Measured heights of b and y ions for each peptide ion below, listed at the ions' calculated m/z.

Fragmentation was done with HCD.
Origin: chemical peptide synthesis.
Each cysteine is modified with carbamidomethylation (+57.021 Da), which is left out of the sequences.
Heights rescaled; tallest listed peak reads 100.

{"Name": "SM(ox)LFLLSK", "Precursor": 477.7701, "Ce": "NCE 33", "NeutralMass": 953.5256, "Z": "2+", "MZ": [147.113, 234.145, 235.075, 347.229, 348.159, 434.254, 460.313, 495.227, 607.381, 720.465, 867.501], "int": [33, 64, 78, 47, 22, 3, 37, 7, 59, 100, 3], "annotation": ["y1", "y2", "b2", "y3", "b3", "y7^2", "y4", "b4", "y5", "y6", "y7"]}

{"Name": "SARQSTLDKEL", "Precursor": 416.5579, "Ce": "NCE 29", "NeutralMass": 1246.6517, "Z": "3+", "MZ": [132.102, 158.092, 159.076, 222.122, 252.637, 261.145, 265.638, 309.179, 315.178, 316.162, 359.703, 389.239, 443.236, 467.248, 504.266, 530.268, 545.299, 558.786, 580.817, 617.350, 631.316, 718.398, 744.400, 805.430, 859.427], "int": [20, 2, 13, 14, 1, 5, 8, 11, 31, 3, 3, 40, 53, 1, 100, 39, 13, 15, 8, 59, 59, 12, 6, 2, 7], "annotation": ["y1", "b3^2", "b2", "b4^2", "y4^2", "y2", "b5^2", "y5^2", "b3", "b6^2", "y6^2", "y3", "b4", "y8^2", "y4", "b5", "y9^2", "b10^2", "y10^2", "y5", "b6", "y6", "b7", "y7", "b8"]}

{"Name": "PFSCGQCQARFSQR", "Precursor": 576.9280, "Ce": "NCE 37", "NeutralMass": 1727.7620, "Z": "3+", "MZ": [175.119, 245.128, 332.160, 390.210, 526.756, 537.278, 590.786, 619.296, 699.312, 742.828, 816.362], "int": [43, 17, 4, 6, 6, 8, 4, 23, 24, 100, 72], "annotation": ["y1", "b2", "b3", "y3", "y8^2", "y4", "y9^2", "y10^2", "y11^2", "y12^2", "y13^2"]}

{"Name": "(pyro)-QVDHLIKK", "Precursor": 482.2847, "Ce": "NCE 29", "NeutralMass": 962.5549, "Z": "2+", "MZ": [147.113, 211.108, 275.208, 319.721, 326.135, 377.235, 388.292, 426.769, 463.194, 501.376, 576.278, 638.435, 689.362, 753.462, 817.457], "int": [100, 4, 43, 71, 2, 15, 20, 1, 52, 17, 55, 3, 41, 2, 14], "annotation": ["y1", "b2", "y2", "y5^2", "b3", "y6^2", "y3", "y7^2", "b4", "y4", "b5", "y5", "b6", "y6", "b7"]}

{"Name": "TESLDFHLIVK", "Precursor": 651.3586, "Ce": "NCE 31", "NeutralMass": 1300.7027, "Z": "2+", "MZ": [147.113, 231.098, 246.181, 318.130, 359.265, 436.255, 472.349, 492.797, 536.313, 600.835, 609.408, 756.477, 830.368, 871.504, 943.452, 984.588, 1056.536, 1071.620], "int": [100, 92, 42, 33, 17, 12, 15, 11, 41, 14, 23, 24, 10, 56, 22, 25, 31, 98], "annotation": ["y1", "b2", "y2", "b3", "y3", "y7^2", "y4", "y8^2", "y9^2", "y10^2", "y5", "y6", "b7", "y7", "b8", "y8", "b9", "y9"]}

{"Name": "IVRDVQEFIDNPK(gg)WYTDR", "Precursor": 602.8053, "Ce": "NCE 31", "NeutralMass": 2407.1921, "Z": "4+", "MZ": [175.119, 213.160, 242.648, 277.632, 290.146, 292.182, 356.211, 391.194, 420.732, 484.288, 491.741, 494.267, 540.267, 554.257, 583.356, 597.289, 654.802, 665.344, 713.870, 732.687, 740.336, 765.710, 784.878, 840.457, 849.400, 982.474, 987.526, 1079.527, 1100.610, 1193.570, 1308.597, 1329.680], "int": [19, 6, 5, 3, 4, 3, 10, 28, 14, 13, 2, 19, 86, 61, 32, 13, 13, 2, 5, 3, 100, 4, 10, 46, 7, 10, 21, 28, 5, 7, 8, 4], "annotation": ["y1", "b2", "b4^2", "y4^2", "y2", "b5^2", "b6^2", "y3", "b7^2", "b4", "y6^2", "b8^2", "y7^2", "y4", "b5", "y8^2", "y9^2", "b11^2", "b12^2", "y16^3", "y5", "y17^3", "y11^2", "b7", "y12^2", "y6", "b8", "y7", "b9", "y8", "y9", "b11"]}

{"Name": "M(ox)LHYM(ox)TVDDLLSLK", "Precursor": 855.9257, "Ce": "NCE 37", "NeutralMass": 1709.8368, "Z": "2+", "MZ": [147.113, 260.197, 261.127, 347.229, 398.186, 454.704, 460.313, 561.249, 569.731, 573.397, 626.273, 688.424, 708.284, 725.866, 803.451, 809.332, 902.519, 908.400, 1003.567, 1138.454, 1150.602, 1251.538, 1313.666], "int": [95, 58, 10, 100, 89, 5, 37, 27, 12, 33, 5, 16, 13, 26, 16, 16, 16, 7, 18, 58, 7, 21, 8], "annotation": ["y1", "y2", "b2", "y3", "b3", "b7^2", "y4", "b4", "b9^2", "y5", "b10^2", "y6", "b5", "y12^2", "y7", "b6", "y8", "b7", "y9", "b9", "y10", "b10", "y11"]}

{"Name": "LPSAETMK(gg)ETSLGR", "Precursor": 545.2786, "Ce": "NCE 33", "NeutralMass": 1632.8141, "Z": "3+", "MZ": [175.119, 211.144, 232.140, 298.176, 345.224, 369.213, 432.257, 452.746, 498.256, 518.266, 533.304, 568.790, 599.304, 633.311, 662.347, 668.830, 712.346, 730.344, 760.872, 904.485, 1035.525, 1136.573, 1265.615], "int": [12, 12, 20, 4, 12, 3, 44, 16, 8, 8, 95, 6, 5, 5, 100, 5, 17, 6, 24, 30, 12, 13, 5], "annotation": ["y1", "b2", "y2", "b3", "y3", "b4", "y4", "y7^2", "b5", "y8^2", "y5", "y9^2", "b6", "y10^2", "y6", "y11^2", "y12^2", "b7", "y13^2", "y7", "y8", "y9", "y10"]}

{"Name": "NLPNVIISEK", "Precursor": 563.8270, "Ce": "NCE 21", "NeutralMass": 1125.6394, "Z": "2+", "MZ": [228.134, 325.187, 363.187, 450.263, 476.271, 506.806, 589.356, 802.467, 899.520], "int": [49, 1, 2, 100, 1, 4, 2, 1, 71], "annotation": ["b2", "b3", "y3", "y8^2", "y4", "y9^2", "y5", "y7", "y8"]}

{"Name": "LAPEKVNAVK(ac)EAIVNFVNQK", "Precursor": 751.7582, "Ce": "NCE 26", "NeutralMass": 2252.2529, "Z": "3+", "MZ": [147.113, 185.128, 275.171, 375.201, 389.214, 411.224, 412.237, 424.735, 481.277, 488.283, 516.795, 539.319, 546.824, 581.317, 611.346, 635.351, 646.864, 666.370, 703.406, 715.904, 749.394, 752.430, 752.940, 809.962, 823.467, 848.462, 883.496, 922.025, 922.536, 961.547, 986.547, 1032.584, 1035.073, 1070.592, 1092.641, 1161.626, 1221.684, 1292.721, 1331.732, 1405.805, 1430.800], "int": [5, 34, 6, 1, 49, 2, 2, 4, 4, 22, 1, 2, 11, 2, 41, 24, 38, 12, 8, 2, 77, 8, 2, 1, 11, 100, 7, 3, 22, 47, 2, 35, 48, 4, 5, 29, 9, 7, 10, 2, 1], "annotation": ["y1", "b2", "y2", "y6^2", "y3", "b4", "b8^2", "y7^2", "y8^2", "y4", "y9^2", "b5", "b10^2", "y10^2", "b11^2", "y5", "b12^2", "y11^2", "b13^2", "y12^2", "y6", "b7", "b14^2", "b15^2", "b8", "y7", "b16^2", "y16^2", "b9", "y8", "y17^2", "y9", "y18^2", "y19^2", "b10", "y10", "b11", "b12", "y11", "b13", "y12"]}

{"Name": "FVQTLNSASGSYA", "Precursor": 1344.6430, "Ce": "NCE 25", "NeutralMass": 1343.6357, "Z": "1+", "MZ": [476.250, 589.334, 703.377, 756.316, 790.409, 861.446, 948.479, 1092.532, 1255.595], "int": [73, 74, 96, 65, 100, 91, 66, 88, 55], "annotation": ["b4", "b5", "b6", "y8", "b7", "b8", "b9", "b11", "b12"]}